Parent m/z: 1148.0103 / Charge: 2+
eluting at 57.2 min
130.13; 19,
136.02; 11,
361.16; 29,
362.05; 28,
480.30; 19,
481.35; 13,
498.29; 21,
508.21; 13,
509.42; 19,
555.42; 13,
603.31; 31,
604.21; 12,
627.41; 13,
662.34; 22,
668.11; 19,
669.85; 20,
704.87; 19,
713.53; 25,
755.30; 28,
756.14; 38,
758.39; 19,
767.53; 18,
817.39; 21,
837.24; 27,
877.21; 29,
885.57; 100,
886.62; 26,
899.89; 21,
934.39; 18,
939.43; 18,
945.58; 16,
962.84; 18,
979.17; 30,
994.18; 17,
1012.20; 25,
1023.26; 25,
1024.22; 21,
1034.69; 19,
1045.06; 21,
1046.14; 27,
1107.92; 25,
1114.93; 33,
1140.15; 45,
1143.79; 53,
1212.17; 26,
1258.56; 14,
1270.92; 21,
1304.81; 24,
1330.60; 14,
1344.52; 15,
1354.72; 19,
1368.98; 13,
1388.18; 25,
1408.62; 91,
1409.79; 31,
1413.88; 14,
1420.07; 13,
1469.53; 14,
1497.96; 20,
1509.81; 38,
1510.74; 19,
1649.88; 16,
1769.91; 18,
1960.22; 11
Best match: SFGSFPYTPSADSNSFHQYR
Confidence: 90%
Close rivals: -
Calculated monoisotopic mass: 2294.0029 Da
Error: +1.4 ppm
Explained intensity: 35%
Backbone bonds with an ion: 5 of 19
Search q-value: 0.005
From protein: Bridge-like lipid transfer protein family member 1 (Bltp1, A2AAE1)
Precursor neutral mass: 2294.006 Da
Residues whose order the peaks leave open: S1-F5, P6-Y7, P9-S13, N14-F16, H17-R20
Explained peaks:
136.02 → imm Y
361.16 → b4-H2O
498.29 → a5
508.21 → b5-H2O
603.31 → y4
604.21 → y4 isotope
704.87 → y12++
755.30 → y13++
758.39 → a7
837.24 → y6 or y14++
885.57 → y15++
934.39 → y7-NH3
1344.52 → b13
1408.62 → y12
1409.79 → y12 isotope
1509.81 → y13
1510.74 → y13 isotope
1769.91 → y15

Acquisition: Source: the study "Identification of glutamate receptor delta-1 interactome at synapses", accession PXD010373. Organism: Mus musculus. Sample conditions: strain: Swiss; material: brain synaptic membrane fraction; time: postnatal day 15; extract: immunoprecipitation, on-bead tryptic digest. The proteins had been digested by trypsin. Instrument: Orbitrap Fusion Lumos (fragmentation by HCD). Low-resolution MS/MS; allow 0.5 m/z on fragment masses.